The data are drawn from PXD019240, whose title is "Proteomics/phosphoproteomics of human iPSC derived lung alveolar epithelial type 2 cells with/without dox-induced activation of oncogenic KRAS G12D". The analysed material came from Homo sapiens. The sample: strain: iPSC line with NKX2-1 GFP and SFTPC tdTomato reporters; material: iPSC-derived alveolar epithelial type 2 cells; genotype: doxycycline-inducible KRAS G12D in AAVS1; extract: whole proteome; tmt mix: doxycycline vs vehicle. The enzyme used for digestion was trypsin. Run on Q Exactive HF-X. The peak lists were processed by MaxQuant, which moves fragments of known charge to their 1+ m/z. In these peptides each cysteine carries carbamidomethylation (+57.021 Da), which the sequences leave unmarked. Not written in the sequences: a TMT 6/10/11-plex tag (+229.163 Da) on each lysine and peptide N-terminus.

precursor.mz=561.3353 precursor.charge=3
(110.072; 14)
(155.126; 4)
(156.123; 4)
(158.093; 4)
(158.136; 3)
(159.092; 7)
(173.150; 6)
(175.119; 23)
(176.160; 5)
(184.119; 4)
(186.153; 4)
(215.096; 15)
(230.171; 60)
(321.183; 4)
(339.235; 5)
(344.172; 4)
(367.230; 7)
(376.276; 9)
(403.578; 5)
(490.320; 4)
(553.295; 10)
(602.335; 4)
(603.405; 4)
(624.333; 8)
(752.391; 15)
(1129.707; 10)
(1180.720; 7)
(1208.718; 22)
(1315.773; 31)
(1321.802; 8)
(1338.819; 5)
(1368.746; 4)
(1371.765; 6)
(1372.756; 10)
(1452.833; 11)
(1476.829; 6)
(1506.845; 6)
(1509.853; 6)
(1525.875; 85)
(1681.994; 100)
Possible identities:
  HGEAQVKIWR, almost certain
Theoretical neutral mass: 1680.9830 Da
Error: +0.7 ppm
Share of listed intensity explained: 62%
Bond coverage: 7 of 9
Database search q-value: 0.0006
Annotation: 110.072 = immonium H, 158.093 = y1-NH3, 159.092 = immonium W, 175.119 = y1, 184.119 = b1++, 230.171 = cleaved tag, 339.235 = a1, 344.172 = y2-NH3, 367.230 = b1, 553.295 = b3, 624.333 = b4, 752.391 = b5, 1129.707 = y7, 1180.720 = a7, 1208.718 = b7, 1315.773 = y9, 1321.802 = b8, 1681.994 = prec